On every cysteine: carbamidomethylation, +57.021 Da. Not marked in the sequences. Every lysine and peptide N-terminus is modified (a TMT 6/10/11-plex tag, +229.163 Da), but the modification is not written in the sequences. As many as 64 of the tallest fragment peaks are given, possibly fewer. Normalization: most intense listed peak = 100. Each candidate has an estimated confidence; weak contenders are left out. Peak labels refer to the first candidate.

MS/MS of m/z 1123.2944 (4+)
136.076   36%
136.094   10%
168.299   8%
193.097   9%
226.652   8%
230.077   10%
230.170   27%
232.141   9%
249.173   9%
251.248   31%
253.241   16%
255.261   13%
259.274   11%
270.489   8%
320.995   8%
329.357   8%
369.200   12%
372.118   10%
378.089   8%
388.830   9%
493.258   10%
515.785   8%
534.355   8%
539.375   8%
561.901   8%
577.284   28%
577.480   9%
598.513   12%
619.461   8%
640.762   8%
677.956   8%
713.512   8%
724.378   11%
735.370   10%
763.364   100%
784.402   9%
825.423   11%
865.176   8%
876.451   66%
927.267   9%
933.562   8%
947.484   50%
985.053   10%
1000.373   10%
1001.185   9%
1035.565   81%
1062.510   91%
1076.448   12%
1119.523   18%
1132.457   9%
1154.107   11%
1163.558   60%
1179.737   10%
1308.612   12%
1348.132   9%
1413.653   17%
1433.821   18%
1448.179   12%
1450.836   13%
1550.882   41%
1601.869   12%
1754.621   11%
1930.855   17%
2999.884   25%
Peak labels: 136.08: imm Y; 230.08: int ND; 230.17: intact tag; 232.14: y2+; 369.20: y3+; 577.28: b3+; 724.38: y7+; 735.37: a4+; 763.36: b4+; 825.42: y8+; 876.45: b5+; 947.48: b6+; 1035.57: y10+; 1062.51: b7+; 1163.56: b8+; 1308.61: b9-H2O+; 1413.65: b10+; 1550.88: y13+
Top candidate: EMSWIADTYSNTLGYNDMNSSACVTGKPITQGGIHGR [high, 90%]
PTMs: only the fixed ones
Formula: C186[13C]8H303N51[15N]2O63S3
Error: -0.5 ppm
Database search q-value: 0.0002
Source protein: glutamate dehydrogenase [NAD(P)(+)] (MGAL_10B037537, A0A8B6DQP9)
Protein positions: 216-252
Order not shown by the fragments: E1-S3, Y9-S10, N11-V24, T25-K27, P28-I29, Q31-I34, G36-R37

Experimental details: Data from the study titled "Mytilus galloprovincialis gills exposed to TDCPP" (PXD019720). The sample was obtained from Mytilus galloprovincialis. Conditions of this sample: run type: fraction series; material: gills; mixed conditions: control, solvent control (acetone) and TDCPP 10 µg/L at 7 and 28 days; extract: high pH reversed-phase peptide fraction; fraction: fraction 7. Digestion was done with trypsin. Spectra from LTQ Orbitrap Elite.